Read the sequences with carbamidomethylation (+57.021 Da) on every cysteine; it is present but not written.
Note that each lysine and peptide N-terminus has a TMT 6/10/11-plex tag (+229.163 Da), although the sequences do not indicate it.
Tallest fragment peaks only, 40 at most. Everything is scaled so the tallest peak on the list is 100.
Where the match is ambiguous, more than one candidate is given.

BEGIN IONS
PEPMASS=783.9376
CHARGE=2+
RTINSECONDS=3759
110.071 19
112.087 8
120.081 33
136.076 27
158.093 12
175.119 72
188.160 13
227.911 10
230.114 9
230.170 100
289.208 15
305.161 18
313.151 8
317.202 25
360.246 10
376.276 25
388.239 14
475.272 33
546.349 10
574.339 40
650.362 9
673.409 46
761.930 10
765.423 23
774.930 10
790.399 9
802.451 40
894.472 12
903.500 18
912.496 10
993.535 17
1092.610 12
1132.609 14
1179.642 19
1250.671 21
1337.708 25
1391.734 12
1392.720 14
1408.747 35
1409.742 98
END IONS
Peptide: SASVVETQTLFR, firm
Mods: only the fixed ones
Share of listed intensity explained: 66%
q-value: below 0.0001
From protein: Protein Aster-A (GRAMD1A, Q96CP6)
Residues: 437-448
Species: Homo sapiens
Order taken from the database: Q8-T9, L10-F11
Fragment annotation: [(175.119, "y1"), (765.423, "y6"), (894.472, "y7"), (993.535, "y8"), (1092.610, "y9"), (1179.642, "y10"), (1250.671, "y11"), (317.202, "b1"), (388.239, "b2"), (475.272, "b3"), (574.339, "b4"), (673.409, "b5"), (802.451, "b6"), (903.500, "b7"), (1132.609, "b9"), (158.093, "y1-NH3"), (305.161, "y2-NH3"), (289.208, "a1"), (360.246, "a2"), (546.349, "a4"), (774.930, "p-H2O 2+"), (230.114, "internal-TQ"), (112.087, "Imm-R-NH3"), (120.081, "Imm-F"), (230.170, "intact tag")]

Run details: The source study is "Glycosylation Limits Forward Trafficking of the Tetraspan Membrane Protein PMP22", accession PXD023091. The sample derives from Homo sapiens. Conditions of this sample: strain: HEK293; material: cell lysate; treatment: anti-myc co-immunoprecipitation (PMP22 bait); extract: anti-myc immunoprecipitate; method: TMT 6-plex, MudPIT LC-MS/MS. Proteolysis: trypsin. The technique used to fragment the peptides was HCD.